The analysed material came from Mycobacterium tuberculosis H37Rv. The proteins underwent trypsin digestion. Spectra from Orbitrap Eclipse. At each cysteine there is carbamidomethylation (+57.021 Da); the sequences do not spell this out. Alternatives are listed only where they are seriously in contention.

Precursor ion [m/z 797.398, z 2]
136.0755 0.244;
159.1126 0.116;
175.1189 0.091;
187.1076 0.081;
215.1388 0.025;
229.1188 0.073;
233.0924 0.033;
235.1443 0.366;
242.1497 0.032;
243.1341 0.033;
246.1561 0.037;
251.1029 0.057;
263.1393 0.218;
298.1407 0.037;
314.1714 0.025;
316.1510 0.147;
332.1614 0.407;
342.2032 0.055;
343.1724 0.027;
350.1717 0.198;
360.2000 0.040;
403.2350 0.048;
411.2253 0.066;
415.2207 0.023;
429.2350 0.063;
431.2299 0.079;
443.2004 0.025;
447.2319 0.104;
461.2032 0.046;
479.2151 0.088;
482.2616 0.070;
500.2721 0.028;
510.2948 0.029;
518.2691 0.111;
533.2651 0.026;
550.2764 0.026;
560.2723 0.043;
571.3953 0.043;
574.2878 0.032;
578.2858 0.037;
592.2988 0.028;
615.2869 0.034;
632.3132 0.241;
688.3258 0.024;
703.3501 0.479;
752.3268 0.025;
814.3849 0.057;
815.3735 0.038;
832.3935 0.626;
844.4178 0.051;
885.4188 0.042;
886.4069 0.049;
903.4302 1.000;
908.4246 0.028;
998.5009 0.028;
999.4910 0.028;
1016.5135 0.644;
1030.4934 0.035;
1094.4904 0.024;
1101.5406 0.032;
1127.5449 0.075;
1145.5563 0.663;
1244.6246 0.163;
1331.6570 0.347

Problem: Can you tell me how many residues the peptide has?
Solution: A total of 15 residues.

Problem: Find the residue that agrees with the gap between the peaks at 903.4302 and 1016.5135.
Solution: The peaks are 113.0833 apart, matching leucine or isoleucine (L/I) with residue mass 113.0841.

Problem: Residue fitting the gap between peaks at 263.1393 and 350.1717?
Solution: The observed gap, 87.0324, agrees with the residue mass of serine (S), 87.0320.

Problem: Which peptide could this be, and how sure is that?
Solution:
1. VYSVELAEANASNAR - high

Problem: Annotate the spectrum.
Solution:
y9	903.4302
y11	1145.5563
y10	1016.5135
y8	832.3935
y7	703.3501
b3-H2O	332.1614
a2	235.1443
y13	1331.6570
imm(Y)	136.0755
y6	632.3132
b2	263.1393
b3	350.1717
y12	1244.6246
SVE internal	316.1510
SV-CO internal	159.1126
y5	518.2691
y4	447.2319
y1	175.1189
YSVE internal	479.2151
SV internal	187.1076
b4-H2O	431.2299
y11-H2O	1127.5449
VE internal	229.1188
SVEL internal	429.2350
YS internal	251.1029
y8-H2O	814.3849
VEL internal	342.2032
y9-NH3	886.4069
b5-H2O	560.2723
y9-H2O	885.4188
y3	360.2000
y8-NH3	815.3735
SVE-H2O internal	298.1407
b5	578.2858
y2	246.1561
y6-NH3	615.2869
YS-H2O internal	233.0924
EL internal	243.1341
y10-NH3	999.4910
y10-H2O	998.5009
y3-NH3	343.1724
ELA internal	314.1714
EL-CO internal	215.1388

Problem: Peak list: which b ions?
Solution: b2, b3 and b5.

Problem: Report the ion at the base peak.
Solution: m/z 903.4302, ion y9, the last 9 residues (AEANASNAR), charge 1+.